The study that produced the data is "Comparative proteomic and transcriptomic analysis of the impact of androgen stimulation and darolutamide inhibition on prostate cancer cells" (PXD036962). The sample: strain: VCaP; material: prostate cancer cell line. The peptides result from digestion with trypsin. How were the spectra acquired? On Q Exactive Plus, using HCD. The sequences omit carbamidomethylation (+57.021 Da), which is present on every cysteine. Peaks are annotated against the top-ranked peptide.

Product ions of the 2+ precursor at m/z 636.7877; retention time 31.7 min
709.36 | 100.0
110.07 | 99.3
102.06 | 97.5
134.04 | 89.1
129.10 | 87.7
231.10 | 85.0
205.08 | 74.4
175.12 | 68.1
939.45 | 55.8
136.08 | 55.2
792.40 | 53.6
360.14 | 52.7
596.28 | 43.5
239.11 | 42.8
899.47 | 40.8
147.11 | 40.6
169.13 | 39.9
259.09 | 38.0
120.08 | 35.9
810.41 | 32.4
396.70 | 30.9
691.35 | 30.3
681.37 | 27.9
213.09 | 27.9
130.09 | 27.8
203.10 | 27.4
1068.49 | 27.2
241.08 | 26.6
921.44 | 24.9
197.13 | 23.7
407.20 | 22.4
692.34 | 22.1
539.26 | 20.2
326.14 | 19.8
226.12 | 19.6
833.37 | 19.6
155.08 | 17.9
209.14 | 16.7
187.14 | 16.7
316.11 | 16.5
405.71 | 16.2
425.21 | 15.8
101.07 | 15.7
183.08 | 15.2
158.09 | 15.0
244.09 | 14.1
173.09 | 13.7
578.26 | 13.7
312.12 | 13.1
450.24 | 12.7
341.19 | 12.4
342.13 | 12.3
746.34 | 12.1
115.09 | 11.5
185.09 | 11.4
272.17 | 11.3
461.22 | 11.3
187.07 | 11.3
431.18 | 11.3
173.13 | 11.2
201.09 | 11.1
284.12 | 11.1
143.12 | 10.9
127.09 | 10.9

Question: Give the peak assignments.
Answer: 102.06 [E immonium]; 110.07 [H immonium]; 134.04 [y1]; 173.09 [int. EA-CO]; 183.08 [int. EA-H2O]; 187.07 [y2-H2O]; 201.09 [int. EA]; 203.10 [int. TE-CO]; 205.08 [y2]; 213.09 [int. TE-H2O]; 231.10 [int. TE]; 239.11 [b2]; 241.08 [int. EE-H2O]; 259.09 [int. EE]; 316.11 [y3-H2O]; 326.14 [b3]; 342.13 [int. TEE-H2O]; 360.14 [int. TEE]; 396.70 [b8-H2O++]; 405.71 [b8++]; 407.20 [b4-H2O]; 425.21 [b4]; 431.18 [int. TEEA]; 461.22 [b9-H2O++]; 539.26 [b5]; 578.26 [b6-H2O]; 596.28 [b6]; 681.37 [a7]; 691.35 [b7-H2O]; 692.34 [b7-NH3]; 709.36 [b7]; 792.40 [b8-H2O]; 810.41 [b8]; 921.44 [b9-H2O]; 939.45 [b9]; 1068.49 [b10]

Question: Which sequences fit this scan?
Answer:
1) THSVNGITEEAD 99%